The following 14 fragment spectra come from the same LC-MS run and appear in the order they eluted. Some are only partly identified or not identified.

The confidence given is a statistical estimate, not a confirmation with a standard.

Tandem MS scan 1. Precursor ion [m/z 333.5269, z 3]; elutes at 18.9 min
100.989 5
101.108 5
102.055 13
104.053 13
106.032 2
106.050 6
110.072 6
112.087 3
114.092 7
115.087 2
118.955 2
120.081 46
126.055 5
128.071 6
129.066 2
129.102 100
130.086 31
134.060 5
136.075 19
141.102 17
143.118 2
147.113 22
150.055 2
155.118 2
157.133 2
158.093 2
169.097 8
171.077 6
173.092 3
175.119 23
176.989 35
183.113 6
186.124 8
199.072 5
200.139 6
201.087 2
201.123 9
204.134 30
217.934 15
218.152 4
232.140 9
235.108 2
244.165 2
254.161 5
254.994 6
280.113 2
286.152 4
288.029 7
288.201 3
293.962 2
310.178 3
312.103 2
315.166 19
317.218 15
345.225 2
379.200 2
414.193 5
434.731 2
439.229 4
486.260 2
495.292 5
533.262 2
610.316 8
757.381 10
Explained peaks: 147.11 y1 +K, 310.18 y2 +Y, 495.29 y3 +K(cam), 610.32 y4 +D, 757.38 y5 +F, 379.20 y5++, 129.10 y1-H2O, 130.09 y1-NH3, 434.73 y6-NH3++, 186.12 b3-H2O++, 101.11 immonium K, 120.08 immonium F, 136.08 immonium Y
Possible identities:
1. IKFDK(cam)YK [likely]

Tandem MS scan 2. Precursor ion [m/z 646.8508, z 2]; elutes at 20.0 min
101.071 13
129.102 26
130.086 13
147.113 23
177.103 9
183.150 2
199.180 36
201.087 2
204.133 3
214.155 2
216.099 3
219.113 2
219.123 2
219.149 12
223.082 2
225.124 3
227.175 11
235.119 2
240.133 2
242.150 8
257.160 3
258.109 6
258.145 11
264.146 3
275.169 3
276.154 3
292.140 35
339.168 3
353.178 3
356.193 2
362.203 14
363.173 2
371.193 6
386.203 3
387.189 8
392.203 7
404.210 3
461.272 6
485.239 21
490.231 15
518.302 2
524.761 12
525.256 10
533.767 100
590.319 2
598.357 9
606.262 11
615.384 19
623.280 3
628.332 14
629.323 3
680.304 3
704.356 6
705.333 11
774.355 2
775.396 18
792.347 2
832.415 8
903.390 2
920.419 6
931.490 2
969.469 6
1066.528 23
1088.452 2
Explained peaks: 147.11 y1 +K, 275.17 y2 +Q, 362.20 y3 +S, 461.27 y4 +V, 590.32 y5 +E, 704.36 y6 +N, 775.40 y7 +A, 969.47 y8 +H(cam), 485.24 y8++, 1066.53 y9 +P, 533.77 y9++, 227.18 b2 +LL, 518.30 b4 +PH(cam), 832.42 b7 +ANE, 931.49 b8 +V, 129.10 y1-H2O, 130.09 y1-NH3, 257.16 y2-H2O, 258.15 y2-NH3, 524.76 y9-H2O++, 525.26 y9-NH3++, 199.18 a2, 216.10 internal SQ, 264.15 internal PH(cam)-CO, 292.14 internal PH(cam), 606.26 internal PH(cam)ANE, 705.33 internal PH(cam)ANEV, 101.07 immonium Q
Possible identities:
1. LLPH(cam)ANEVSQK [probable]
Calculated monoisotopic mass: 1291.6884 Da
Precursor error: -1.1 ppm
Cleavages seen: 9 of 10
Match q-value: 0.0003

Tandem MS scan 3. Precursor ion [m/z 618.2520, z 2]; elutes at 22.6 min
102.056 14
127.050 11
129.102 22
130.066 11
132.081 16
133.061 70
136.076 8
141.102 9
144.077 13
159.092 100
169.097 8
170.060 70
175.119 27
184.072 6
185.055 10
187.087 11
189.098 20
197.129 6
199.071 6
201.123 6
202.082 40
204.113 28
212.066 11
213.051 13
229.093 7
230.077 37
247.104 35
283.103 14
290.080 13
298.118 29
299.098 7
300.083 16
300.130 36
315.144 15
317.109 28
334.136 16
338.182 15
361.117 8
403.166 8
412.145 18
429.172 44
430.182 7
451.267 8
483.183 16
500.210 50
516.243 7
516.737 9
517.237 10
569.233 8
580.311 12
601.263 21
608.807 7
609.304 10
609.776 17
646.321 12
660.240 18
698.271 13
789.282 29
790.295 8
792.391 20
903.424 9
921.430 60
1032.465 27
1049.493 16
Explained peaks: 133.06 y1 +N, 247.10 y2 +N, 334.14 y3 +S, 300.13 b2 +(cam)-NQ, 429.17 b3 +E, 500.21 b4 +A, 660.24 b5 +C(cam), 789.28 b6 +E, 229.09 y2-H2O, 230.08 y2-NH3, 317.11 y3-NH3, 790.30 y7-NH3, 283.10 b2-NH3, 412.15 b3-NH3, 483.18 b4-NH3, 144.08 a1, 361.12 internal EAC(cam), 403.17 internal C(cam)EL, 102.06 immonium E
Possible identities:
1. (cam)-NQEAC(cam)ELSNN [likely]

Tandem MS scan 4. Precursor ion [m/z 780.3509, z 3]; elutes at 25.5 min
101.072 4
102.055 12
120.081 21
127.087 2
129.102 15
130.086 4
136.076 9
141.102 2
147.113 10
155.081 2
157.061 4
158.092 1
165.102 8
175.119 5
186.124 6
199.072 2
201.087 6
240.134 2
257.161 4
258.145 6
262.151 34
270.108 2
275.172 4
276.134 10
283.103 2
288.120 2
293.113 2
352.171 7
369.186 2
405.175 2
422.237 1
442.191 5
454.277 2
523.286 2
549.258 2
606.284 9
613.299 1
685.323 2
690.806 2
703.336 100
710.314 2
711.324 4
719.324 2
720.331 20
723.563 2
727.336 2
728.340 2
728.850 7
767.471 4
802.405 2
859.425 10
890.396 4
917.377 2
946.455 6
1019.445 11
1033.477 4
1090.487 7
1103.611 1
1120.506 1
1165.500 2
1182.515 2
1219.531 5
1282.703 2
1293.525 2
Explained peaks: 175.12 y1 +R, 262.15 y2 +S, 549.26 y5 +TAD, 606.28 y6 +G, 703.34 y7 +P, 352.17 y7++, 802.41 y8 +V, 859.43 y9 +G, 946.46 y10 +S, 1033.48 y11 +S, 1120.51 y12 +S, 186.12 b1 +(cam)-K, 613.30 b4 +YTY, 727.34 b5 +N, 890.40 b6 +Y, 1019.45 b7 +E, 1090.49 b8 +A, 1219.53 b9 +E, 158.09 y1-NH3, 685.32 y7-H2O, 710.31 b5-NH3, 422.24 a3, 127.09 internal PG-CO, 155.08 internal PG, 201.09 internal EA, 270.11 internal AES-H2O, 288.12 internal AES, 293.11 internal YE, 442.19 internal PGTAD, 102.06 immonium E, 136.08 immonium Y
Possible identities:
1. (cam)-KYTYNYEAESSSGVPGTADSR [possible]
2. K(cam)YTYNYEAESSSGVPGTADSR [unlikely]

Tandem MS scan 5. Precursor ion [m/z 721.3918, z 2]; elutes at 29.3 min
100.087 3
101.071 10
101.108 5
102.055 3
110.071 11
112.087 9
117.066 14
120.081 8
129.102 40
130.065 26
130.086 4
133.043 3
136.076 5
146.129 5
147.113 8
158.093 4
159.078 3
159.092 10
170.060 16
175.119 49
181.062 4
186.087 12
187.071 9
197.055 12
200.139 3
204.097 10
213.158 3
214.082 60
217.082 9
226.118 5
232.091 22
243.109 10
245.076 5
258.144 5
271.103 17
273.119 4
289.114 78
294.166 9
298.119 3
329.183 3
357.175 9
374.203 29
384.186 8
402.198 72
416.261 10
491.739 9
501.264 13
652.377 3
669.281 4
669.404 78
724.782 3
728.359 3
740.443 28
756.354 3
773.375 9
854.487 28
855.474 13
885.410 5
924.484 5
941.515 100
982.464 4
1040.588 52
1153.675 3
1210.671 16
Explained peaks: 175.12 y1 +R, 416.26 y3 +QI, 669.40 y6 +PGV, 740.44 y7 +A, 854.49 y8 +N, 941.52 y9 +S, 1040.59 y10 +V, 1153.68 y11 +L, 1210.67 y12 +G, 232.09 b2 +(cam)-SS, 289.11 b3 +G, 402.20 b4 +L, 501.26 b5 +V, 773.38 b8 +SNA, 158.09 y1-NH3, 652.38 y6-NH3, 924.48 y9-NH3, 214.08 b2-H2O, 271.10 b3-H2O, 384.19 b4-H2O, 756.35 b8-NH3, 117.07 a1, 204.10 a2, 374.20 a4, 186.09 internal NA, 213.16 internal LV, 226.12 internal APG, 258.14 internal SGL, 273.12 internal SNA, 101.07 immonium Q, 112.09 immonium R-NH3
Possible identities:
1. (cam)-SSGLVSNAPGVQIR [likely]

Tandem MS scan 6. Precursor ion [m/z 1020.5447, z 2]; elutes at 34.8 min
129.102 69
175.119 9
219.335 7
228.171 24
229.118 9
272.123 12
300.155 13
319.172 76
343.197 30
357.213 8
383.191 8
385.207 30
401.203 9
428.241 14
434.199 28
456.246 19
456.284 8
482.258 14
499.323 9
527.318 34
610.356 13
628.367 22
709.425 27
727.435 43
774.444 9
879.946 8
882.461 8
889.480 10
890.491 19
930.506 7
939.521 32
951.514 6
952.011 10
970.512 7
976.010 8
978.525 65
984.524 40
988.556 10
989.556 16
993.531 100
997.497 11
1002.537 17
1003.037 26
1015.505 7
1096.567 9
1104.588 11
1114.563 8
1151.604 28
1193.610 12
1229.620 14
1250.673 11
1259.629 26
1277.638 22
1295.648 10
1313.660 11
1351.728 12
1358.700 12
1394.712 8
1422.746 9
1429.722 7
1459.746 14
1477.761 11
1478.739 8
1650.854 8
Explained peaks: 175.12 y1 +R, 319.17 y3 +SG, 434.20 y4 +D, 1313.66 y10, 228.17 b2 +VK, 343.20 b3 +D, 456.28 b4 +L, 527.32 b5 +A, 628.37 b6 +T, 727.44 b7 +V, 890.49 b8 +Y, 989.56 b9 +V, 1104.59 b10 +D, 1295.65 y10-H2O, 1394.71 y11-H2O, 610.36 b6-H2O, 709.43 b7-H2O, 499.32 a5, 300.16 internal DLA, 357.21 internal KDL, 401.20 internal DLAT
Possible identities:
1. VKDLATVYVDVLK(hex)DSGR [probable]
Calculated monoisotopic mass: 2039.0787 Da
Precursor error: -1.9 ppm
Cleavages seen: 12 of 16
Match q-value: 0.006

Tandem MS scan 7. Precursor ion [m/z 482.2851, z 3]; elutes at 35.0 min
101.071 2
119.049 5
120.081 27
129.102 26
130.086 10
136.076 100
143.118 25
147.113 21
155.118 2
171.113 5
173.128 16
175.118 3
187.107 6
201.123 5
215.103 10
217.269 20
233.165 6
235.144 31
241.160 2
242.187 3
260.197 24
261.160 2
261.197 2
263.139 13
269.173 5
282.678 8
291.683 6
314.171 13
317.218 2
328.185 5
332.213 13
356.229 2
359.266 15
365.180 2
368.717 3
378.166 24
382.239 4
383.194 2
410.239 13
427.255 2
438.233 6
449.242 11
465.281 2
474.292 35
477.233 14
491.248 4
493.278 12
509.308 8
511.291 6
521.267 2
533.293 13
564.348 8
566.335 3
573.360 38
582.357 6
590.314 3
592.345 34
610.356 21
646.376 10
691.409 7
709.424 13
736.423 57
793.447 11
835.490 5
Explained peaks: 147.11 y1 +K, 260.20 y2 +L, 359.27 y3 +V, 474.29 y4 +D, 573.36 y5 +V, 736.42 y6 +Y, 368.72 y6++, 835.49 y7 +V, 509.31 b5, 610.36 b6 +T, 709.42 b7 +V, 129.10 y1-H2O, 130.09 y1-NH3, 242.19 y2-H2O, 592.35 b6-H2O, 691.41 b7-H2O, 582.36 a6, 173.13 internal TV-CO, 187.11 internal VD-CO, 201.12 internal TV, 215.10 internal VD, 235.14 internal VY-CO, 263.14 internal VY, 314.17 internal VDV, 328.19 internal DVL, 378.17 internal YVD, 383.19 internal D(-h2o)LAT, 410.24 internal KD(-h2o)LA, 427.26 internal VDVL, 477.23 internal VYVD, 136.08 immonium Y
Possible identities:
1. VKD(-h2o)LATVYVDVLK [likely]
2. VKDLAT(-h2o)VYVDVLK [unlikely]

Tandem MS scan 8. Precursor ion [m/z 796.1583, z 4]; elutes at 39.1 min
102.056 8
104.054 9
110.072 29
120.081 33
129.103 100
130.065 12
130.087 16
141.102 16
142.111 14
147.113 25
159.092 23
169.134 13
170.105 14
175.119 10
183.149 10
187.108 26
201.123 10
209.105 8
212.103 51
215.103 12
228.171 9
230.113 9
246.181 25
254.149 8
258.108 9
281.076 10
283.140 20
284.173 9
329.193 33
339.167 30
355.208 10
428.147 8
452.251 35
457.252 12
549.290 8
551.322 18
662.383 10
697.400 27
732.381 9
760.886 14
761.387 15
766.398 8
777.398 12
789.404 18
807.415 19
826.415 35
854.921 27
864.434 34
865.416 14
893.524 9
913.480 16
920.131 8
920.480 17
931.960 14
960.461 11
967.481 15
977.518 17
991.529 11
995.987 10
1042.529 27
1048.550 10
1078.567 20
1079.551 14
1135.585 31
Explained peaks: 147.11 y1 +K, 284.17 y2 +H, 355.21 y3 +A, 549.29 y4 +H(cam), 662.38 y5 +L, 777.40 y6 +D, 864.43 y7 +S, 977.52 y8 +L, 1048.55 y9 +A, 1135.59 y10 +S, 995.99 y18++, 228.17 b2 +KV, 760.89 b15++, 826.42 b16++ +M, 931.96 b18++ +PN, 967.48 b19++ +A, 129.10 y1-H2O, 130.09 y1-NH3, 141.10 b3-H2O++, 258.11 internal ADA, 283.14 internal PNA, 104.05 immonium M, 110.07 immonium H, 761.39 b15++ 13C
Possible identities:
1. KVADALTNAVAHVDDMPNALSALSDLH(cam)AHK [likely]

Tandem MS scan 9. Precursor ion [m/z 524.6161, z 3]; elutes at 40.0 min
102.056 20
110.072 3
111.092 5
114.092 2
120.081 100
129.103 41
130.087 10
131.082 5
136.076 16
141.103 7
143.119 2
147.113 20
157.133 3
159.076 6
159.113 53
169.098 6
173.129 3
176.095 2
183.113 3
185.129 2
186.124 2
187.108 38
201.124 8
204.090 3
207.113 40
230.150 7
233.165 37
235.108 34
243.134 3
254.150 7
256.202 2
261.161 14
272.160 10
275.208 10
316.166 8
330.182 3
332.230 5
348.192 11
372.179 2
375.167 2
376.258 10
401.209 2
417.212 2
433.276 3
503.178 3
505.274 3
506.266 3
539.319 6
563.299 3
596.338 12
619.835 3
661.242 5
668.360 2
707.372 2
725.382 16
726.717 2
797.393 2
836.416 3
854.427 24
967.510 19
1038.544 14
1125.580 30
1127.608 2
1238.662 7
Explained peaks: 147.11 y1 +K, 275.21 y2 +K, 376.26 y3 +T, 539.32 y4 +Y, 725.38 y5 +E(cam), 854.43 y6 +E, 967.51 y7 +L, 1038.54 y8 +A, 1125.58 y9 +S, 563.30 y9++, 1238.66 y10 +L, 619.84 y10++, 187.11 b2 +VS, 129.10 y1-H2O, 130.09 y1-NH3, 261.16 y4-H2O++, 707.37 y5-H2O, 836.42 y6-H2O, 169.10 b2-H2O, 316.17 b3-H2O, 159.11 a2, 131.08 internal SA-CO, 157.13 internal AL-CO, 159.08 internal SA, 173.13 internal LS-CO, 183.11 internal LS-H2O, 185.13 internal AL, 201.12 internal LS, 207.11 internal SF-CO, 230.15 internal TK, 235.11 internal SF, 243.13 internal LE, 254.15 internal LSA-H2O, 272.16 internal LSA, 330.18 internal SFL-H2O, 348.19 internal SFL, 102.06 immonium E, 120.08 immonium F, 136.08 immonium Y
Possible identities:
1. VSFLSALEE(cam)YTKK [possible]
2. VSFLSALEEYTK(cam)K [unlikely]

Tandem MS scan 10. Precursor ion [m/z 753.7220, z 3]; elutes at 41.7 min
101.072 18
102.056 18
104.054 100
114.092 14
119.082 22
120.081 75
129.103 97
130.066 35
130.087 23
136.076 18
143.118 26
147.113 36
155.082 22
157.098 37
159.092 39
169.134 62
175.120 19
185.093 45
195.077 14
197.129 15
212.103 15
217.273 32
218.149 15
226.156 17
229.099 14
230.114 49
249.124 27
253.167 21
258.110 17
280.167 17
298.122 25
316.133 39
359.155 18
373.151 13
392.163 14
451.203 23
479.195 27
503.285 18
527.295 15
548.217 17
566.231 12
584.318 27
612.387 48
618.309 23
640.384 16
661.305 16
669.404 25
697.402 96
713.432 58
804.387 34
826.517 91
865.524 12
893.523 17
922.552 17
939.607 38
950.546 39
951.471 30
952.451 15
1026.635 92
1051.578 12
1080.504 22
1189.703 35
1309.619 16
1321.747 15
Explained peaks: 147.11 y1 +K, 503.29 y4 +NLE, 618.31 y5 +D, 804.39 y6 +W, 1080.50 y8 +EF, 1309.62 y10 +TQ, 584.32 b4, 697.40 b5 +L, 950.55 b8 +GPV, 129.10 y1-H2O, 130.09 y1-NH3, 253.17 b2-NH3, 669.40 a5, 922.55 a8, 359.16 internal TQE, 101.07 immonium Q, 102.06 immonium E, 120.08 immonium F, 159.09 immonium W
Possible identities:
1. LRE(cam)QLGPVTQEFWDNLEK [unlikely]
2. (cam)-LREQLGPVTQEFWDNLEK [unlikely]

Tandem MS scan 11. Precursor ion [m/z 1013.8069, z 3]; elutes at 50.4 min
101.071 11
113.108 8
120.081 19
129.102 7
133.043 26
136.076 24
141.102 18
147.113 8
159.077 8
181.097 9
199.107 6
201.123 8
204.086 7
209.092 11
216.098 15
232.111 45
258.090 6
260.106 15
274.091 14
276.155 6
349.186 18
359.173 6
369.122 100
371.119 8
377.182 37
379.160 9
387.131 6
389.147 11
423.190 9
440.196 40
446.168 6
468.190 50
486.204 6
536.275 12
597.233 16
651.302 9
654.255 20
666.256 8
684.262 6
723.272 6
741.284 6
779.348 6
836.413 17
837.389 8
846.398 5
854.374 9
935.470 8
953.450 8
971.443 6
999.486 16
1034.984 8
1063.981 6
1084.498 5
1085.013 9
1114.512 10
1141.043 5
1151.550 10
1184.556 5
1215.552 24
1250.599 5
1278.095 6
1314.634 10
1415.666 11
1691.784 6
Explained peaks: 147.11 y1 +K, 276.16 y2 +E, 423.19 y3 +M(ox), 536.28 y4 +L, 651.30 y5 +D, 836.41 y7 +GK, 999.49 y8 +Y, 1114.51 y9 +D, 1215.55 y10 +T, 1314.63 y11 +V, 1415.67 y12 +T, 1034.98 y17++, 1084.50 y18++ +V, 1141.04 y19++ +L, 1184.56 y20++ +S, 387.13 b3 +EPC(cam), 486.20 b4 +V, 971.44 b8, 129.10 y1-H2O, 1151.55 y10-CH4SO, 837.39 y14-NH3++, 209.09 b2-H2O, 369.12 b3-H2O, 468.19 b4-H2O, 654.26 b5-H2O, 741.28 b6-H2O, 854.37 b7-H2O, 953.45 b8-H2O, 199.11 a2, 201.12 internal SL, 216.10 internal SQ, 232.11 internal C(cam)V-CO, 258.09 internal PC(cam), 260.11 internal C(cam)V, 349.19 internal YGK, 359.17 internal FQT-H2O, 377.18 internal FQT, 379.16 internal SQY, 446.17 internal C(cam)VE(cam), 101.07 immonium Q, 120.08 immonium F, 133.04 immonium C(cam), 136.08 immonium Y
Possible identities:
1. EPC(cam)VE(cam)SLVSQYFQTVTDYGKDLM(ox)EK [probable]
Calculated monoisotopic mass: 3038.3889 Da
Precursor error: +3.3 ppm
Cleavages seen: 17 of 24
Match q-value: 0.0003

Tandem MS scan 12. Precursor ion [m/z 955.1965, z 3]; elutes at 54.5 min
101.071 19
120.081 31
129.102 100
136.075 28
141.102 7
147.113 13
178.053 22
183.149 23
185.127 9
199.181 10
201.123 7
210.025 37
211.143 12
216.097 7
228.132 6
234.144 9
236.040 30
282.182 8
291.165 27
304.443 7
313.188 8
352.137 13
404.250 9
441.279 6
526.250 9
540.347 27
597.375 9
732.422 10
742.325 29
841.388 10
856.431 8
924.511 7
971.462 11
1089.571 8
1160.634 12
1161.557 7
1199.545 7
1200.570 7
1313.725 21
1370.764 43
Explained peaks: nothing assigned
Possible identities: no peptide assigned

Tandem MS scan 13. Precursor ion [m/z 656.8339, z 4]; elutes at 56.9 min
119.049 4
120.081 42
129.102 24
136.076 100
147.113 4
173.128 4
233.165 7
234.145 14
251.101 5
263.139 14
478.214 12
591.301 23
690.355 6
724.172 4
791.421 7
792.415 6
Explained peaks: 147.11 y1 +K, 234.15 y2 +S, 478.21 y4 +ED, 591.30 y5 +L, 690.36 y6 +V, 791.42 y7 +T, 263.14 b2 +VY, 129.10 y1-H2O, 120.08 immonium F, 136.08 immonium Y
Possible identities:
1. VYLQGLIDC(cam)YLFGNSSTVLEDSK picked at isotope +3 [probable]
Calculated monoisotopic mass: 2620.2731 Da
Cleavages seen: 7 of 22
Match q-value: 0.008

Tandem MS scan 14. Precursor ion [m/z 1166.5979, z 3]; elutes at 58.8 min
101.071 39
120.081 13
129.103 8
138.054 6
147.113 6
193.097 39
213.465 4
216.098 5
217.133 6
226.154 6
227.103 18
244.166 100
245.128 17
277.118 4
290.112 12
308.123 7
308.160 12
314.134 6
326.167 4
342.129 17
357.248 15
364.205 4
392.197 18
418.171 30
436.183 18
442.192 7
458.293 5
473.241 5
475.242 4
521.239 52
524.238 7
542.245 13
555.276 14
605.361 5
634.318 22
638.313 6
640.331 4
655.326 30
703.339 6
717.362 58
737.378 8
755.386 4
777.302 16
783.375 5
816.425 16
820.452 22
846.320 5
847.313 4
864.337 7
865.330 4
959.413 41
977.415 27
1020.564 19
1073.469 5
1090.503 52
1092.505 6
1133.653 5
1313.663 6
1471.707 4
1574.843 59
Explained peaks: 147.11 y1 +K, 244.17 y2 +P, 357.25 y3 +L, 458.29 y4 +T, 605.36 y5 +F, 820.45 y7 +SQ, 1020.56 y9 +TV, 1133.65 y10 +L, 1574.84 y14, 308.12 b2 +(cam)-YS, 436.18 b3 +Q, 777.30 b6 +PED, 864.34 b7 +S, 977.42 b8 +L, 1090.50 b9 +I, 129.10 y1-H2O, 226.15 y2-H2O, 290.11 b2-H2O, 418.17 b3-H2O, 846.32 b7-H2O, 847.31 b7-NH3, 959.41 b8-H2O, 1073.47 b9-NH3, 193.10 a1, 216.10 internal SQ, 217.13 internal PF-CO, 227.10 internal PE, 245.13 internal PF, 277.12 internal FE, 308.16 internal VPE-H2O, 314.13 internal PES, 326.17 internal VPE, 342.13 internal PED, 392.20 internal PFF, 442.19 internal SQPE, 521.24 internal PFFE, 542.25 internal PEDSL, 555.28 internal PESQL, 634.32 internal PFFEI, 655.33 internal PEDSLI, 101.07 immonium Q, 120.08 immonium F
Possible identities:
1. (cam)-YSQPEDSLIPFFEITVPESQLTVSQFTLPK [likely]

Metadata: Source organism: Homo sapiens. Sample details: material: HDL from plasma; clinical group: hemodialysis, non-diabetic. Cleaved with trypsin. Analysis was carried out on Q Exactive.